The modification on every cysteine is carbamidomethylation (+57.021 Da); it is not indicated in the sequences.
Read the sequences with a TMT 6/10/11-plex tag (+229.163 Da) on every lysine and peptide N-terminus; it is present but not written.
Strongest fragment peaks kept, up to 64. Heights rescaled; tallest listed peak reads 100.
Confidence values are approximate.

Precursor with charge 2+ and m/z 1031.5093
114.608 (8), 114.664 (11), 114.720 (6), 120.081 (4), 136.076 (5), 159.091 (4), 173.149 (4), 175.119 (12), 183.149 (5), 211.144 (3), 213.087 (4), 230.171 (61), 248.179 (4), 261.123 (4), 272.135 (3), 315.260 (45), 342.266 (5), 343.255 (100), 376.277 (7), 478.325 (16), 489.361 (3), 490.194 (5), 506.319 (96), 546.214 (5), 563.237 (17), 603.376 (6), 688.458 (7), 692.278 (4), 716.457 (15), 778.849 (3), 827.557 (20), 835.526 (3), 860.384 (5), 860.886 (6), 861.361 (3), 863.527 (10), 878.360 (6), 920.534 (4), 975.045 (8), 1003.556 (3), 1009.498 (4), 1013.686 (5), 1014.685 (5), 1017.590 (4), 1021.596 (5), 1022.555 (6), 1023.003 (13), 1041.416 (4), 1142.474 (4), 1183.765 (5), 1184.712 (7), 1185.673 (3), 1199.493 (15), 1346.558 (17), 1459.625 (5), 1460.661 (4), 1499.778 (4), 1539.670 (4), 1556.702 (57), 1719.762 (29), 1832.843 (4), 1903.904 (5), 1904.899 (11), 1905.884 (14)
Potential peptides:
- IYPIFGTYWENCNR | 0.99
PTMs: only the fixed ones; Molecular formula: C93[13C]4H137N22[15N]O25S; Monoisotopic mass: 2060.9981 Da; Error: +2.9 ppm; Matched intensity: 77%; Cleavages seen: 11 of 13; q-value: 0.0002; Protein match: Tubulointerstitial nephritis antigen-like (Tinagl1, Q9EQT5); Taxon: Rattus norvegicus; Stretches of unproven order: N11-N13
Peak identities: 175.119 [y1], 563.237 [y4], 692.278 [y5], 878.360 [y6], 1041.416 [y7], 1142.474 [y8], 1199.493 [y9], 1346.558 [y10], 1556.702 [y12], 778.849 [y12(2+)], 1719.762 [y13], 860.384 [y13(2+)], 343.255 [b1], 506.319 [b2], 603.376 [b3], 716.457 [b4], 863.527 [b5], 1021.596 [b7], 1499.778 [b10], 272.135 [y2-NH3], 546.214 [y4-NH3], 1539.670 [y12-NH3], 315.260 [a1], 478.325 [a2], 688.458 [a4], 835.526 [a5], 1023.003 [precursor-NH3(2+)], 183.149 [internal PI-CO], 211.144 [internal PI], 261.123 [internal YP], 120.081 [imm F], 136.076 [imm Y], 159.091 [imm W], 230.171 [cleaved tag], 860.886 [y13(2+) isotope]

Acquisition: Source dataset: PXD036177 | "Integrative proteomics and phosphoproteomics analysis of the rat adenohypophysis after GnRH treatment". The sample analysed here came from Rattus norvegicus. Enzyme used for proteolysis: trypsin. Instrument: Q Exactive HF (fragmentation by HCD).